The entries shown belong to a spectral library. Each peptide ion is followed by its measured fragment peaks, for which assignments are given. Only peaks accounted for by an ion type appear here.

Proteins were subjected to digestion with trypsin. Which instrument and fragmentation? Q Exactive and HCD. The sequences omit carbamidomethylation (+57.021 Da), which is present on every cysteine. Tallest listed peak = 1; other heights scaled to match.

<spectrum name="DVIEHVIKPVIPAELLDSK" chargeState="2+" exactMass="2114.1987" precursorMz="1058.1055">
<mzs>147.112 169.097 169.133 187.107 197.128 209.139 215.102 216.134 234.144 237.134 243.133 249.098 267.108 298.139 310.212 328.186 349.171 350.218 366.176 380.192 411.223 438.307 457.228 462.255 478.312 479.260 524.308 566.292 575.339 594.287 607.346 639.333 665.360 693.355 704.380 770.938 806.439 827.480 827.982 829.994 830.496 854.460 872.470 934.534 941.536 942.036 985.555 1130.655 1163.667 1181.676 1243.739 1309.772 1422.854 1423.857 1521.926 1522.926</mzs>
<intensities>0.07 0.09 0.05 0.09 0.09 0.10 0.15 0.05 0.35 0.16 0.08 0.06 0.14 0.24 0.06 0.11 0.24 0.09 0.15 0.09 0.23 0.06 0.09 0.16 0.05 0.12 0.10 0.29 0.18 0.90 0.07 0.18 0.19 1.00 0.05 0.08 0.51 0.05 0.07 0.09 0.12 0.06 0.65 0.15 0.05 0.08 0.11 0.06 0.05 0.60 0.24 0.23 0.25 0.27 0.09 0.10</intensities>
<ion>"y1+" "internal-PA" "internal-PV-CO" "a2+" "internal-PV" "internal-HV-CO" "b2+" "y2-H2O+" "y2+" "internal-HV" "internal-IE" "internal-EH-H2O" "internal-EH" "internal-PAE" "internal-PVI" "b3+" "y3+" "internal-HVI" "internal-EHV" "internal-IEH" "internal-IPAE" "internal-VIKP" "b4+" "y4+" "internal-HVIK" "internal-VIEH" "internal-PAELL" "a5+" "y5+" "b5+" "internal-PVIPAE" "internal-PAELLD" "a6+" "b6+" "y6+" "b14++" "b7+" "b15++" "b15++ isotope" "y15++" "y15++ isotope" "y8-H2O+" "y8+" "b8+" "b17++" "b17++ isotope" "y9+" "b10+" "y11-H2O+" "y11+" "b11+" "y12+" "y13+" "y13+ isotope" "y14+" "y14+ isotope"</ion>
</spectrum>
Reliability: firm, 99%

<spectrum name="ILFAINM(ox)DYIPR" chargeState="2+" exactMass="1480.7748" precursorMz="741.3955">
<mzs>120.081 136.076 157.133 158.092 175.119 185.128 191.118 199.180 200.139 219.112 227.175 228.134 233.164 255.144 261.159 272.171 332.196 374.243 385.255 417.285 445.280 548.318 663.344 810.380 860.423 924.422 973.510 1037.511 1044.545 1108.543 1191.613 1255.613</mzs>
<intensities>1.00 0.36 0.14 0.06 0.35 0.11 0.13 0.86 0.06 0.24 0.87 0.08 0.11 0.11 0.14 0.70 0.28 0.24 0.11 0.07 0.14 0.28 0.13 0.09 0.33 0.37 0.20 0.23 0.25 0.19 0.29 0.17</intensities>
<ion>"imm(F)" "imm(Y)" "internal-AI-CO" "y1-NH3+" "y1+" "internal-AI" "internal-FA-CO" "a2+" "internal-IN-CO" "internal-FA" "b2+" "internal-IN" "internal-LF-CO" "y2-NH3+" "internal-LF" "y2+" "internal-LFA" "b3+" "y3+" "a4+" "b4+" "y4+" "y5+" "y6+" "y7-CH4SO+" "y7+" "y8-CH4SO+" "y8+" "y9-CH4SO+" "y9+" "y10-CH4SO+" "y10+"</ion>
</spectrum>
Reliability: firm, 99%